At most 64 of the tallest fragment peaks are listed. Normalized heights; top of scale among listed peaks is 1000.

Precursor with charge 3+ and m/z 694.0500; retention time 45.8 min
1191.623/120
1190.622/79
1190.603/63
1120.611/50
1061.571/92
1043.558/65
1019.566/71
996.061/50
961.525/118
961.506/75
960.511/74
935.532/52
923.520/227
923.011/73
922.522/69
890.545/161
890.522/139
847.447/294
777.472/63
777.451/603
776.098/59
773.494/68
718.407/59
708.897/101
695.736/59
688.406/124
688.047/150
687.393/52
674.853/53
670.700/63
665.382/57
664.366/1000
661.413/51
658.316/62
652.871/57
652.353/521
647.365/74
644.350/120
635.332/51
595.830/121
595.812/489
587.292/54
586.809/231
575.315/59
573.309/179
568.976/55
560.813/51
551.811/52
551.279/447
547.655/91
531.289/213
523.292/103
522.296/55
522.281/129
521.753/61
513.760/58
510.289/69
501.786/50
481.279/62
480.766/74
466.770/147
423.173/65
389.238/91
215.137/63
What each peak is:
- 551.279: y5+
- 664.366: y6+
- 777.451: y7+
- 890.545: y8+
- 1019.566: y9+
- 510.289: y9++
- 1120.611: y10+
- 560.813: y10++
- 215.137: b2+
- 847.447: b8+
- 960.511: b9+
- 480.766: b9++
- 1061.571: b10+
- 531.289: b10++
- 1190.622: b11+
- 595.812: b11++
- 652.353: b12++
- 708.897: b13++
- 922.522: b17++
- 996.061: b18++
- 501.786: y9-NH3++
- 551.811: y10-H2O++
- 665.382: y12-H2O++
- 1043.558: b10-H2O+
- 522.281: b10-H2O++
- 586.809: b11-H2O++
- 587.292: b11-NH3++
- 688.047: prec-H2O+++
- 961.506: b9+ isotope
Match: TILHPNGNITELLLKEGFA [very strong]
Mods: none | Formula: C95H154N24O28 | Calculated monoisotopic mass: 2079.1364 Da | Intensity explained: 65% | Protein: Staphylococcal nuclease domain-containing protein 1 (Snd1, Q78PY7) | Residues: 276-294 | Protein's organism: Mus musculus | Order not fixed by the main ion series: T1-I2, L3-N8, K15-G17

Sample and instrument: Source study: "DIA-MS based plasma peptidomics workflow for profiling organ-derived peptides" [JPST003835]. The material is from Mus musculus. The sample: material: liver; extract: endogenous peptide extract. Take into account that no protease digestion was applied to these peptides. Data were collected on timsTOF HT.